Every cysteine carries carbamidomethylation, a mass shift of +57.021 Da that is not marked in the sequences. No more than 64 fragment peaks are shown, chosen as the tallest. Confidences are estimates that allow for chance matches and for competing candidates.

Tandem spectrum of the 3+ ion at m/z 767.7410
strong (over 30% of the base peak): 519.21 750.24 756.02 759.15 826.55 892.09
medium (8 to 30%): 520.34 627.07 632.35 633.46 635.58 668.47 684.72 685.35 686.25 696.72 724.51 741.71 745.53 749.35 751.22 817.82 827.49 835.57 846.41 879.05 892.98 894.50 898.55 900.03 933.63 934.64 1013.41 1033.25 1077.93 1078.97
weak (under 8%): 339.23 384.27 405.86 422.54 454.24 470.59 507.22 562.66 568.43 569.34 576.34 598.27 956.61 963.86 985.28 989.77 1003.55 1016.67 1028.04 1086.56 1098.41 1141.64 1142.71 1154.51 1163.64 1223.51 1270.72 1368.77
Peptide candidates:
- EGPTSSNLNLQQVSTILPQFK [99%]
Elemental formula: C101H165N27O34
Monoisotopic mass: 2300.2012 Da
Precursor error: -0.0 ppm
Observed mass: 2300.201 Da
Residues the ladder does not order: G2-L10, P18-K21
Peak annotations: 826.55 -> b16-H2O 2+, 892.09 -> b17 2+, 519.21 -> y4, 684.72 -> b13 2+, 632.35 -> y5, 635.58 -> b12 2+, 835.57 -> b16 2+, 745.53 -> y6, 933.63 -> y8, 520.34 -> y4 M+1, 934.64 -> y8 M+1, 633.46 -> y5 M+1, 846.41 -> y7, 1077.93 -> b20 2+ or y20-H2O 2+, 1013.41 -> b10, 1270.72 -> y11-H2O, 1142.71 -> y10-H2O, 1141.64 -> b11, 1368.77 -> b13, 507.22 -> b10 2+, 1086.56 -> y20 2+, 454.24 -> b5-H2O

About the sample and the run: This one is from Arabidopsis thaliana. Proteins were digested with trypsin. Which instrument? LTQ Orbitrap Velos. Fragment tolerance: 0.5 m/z.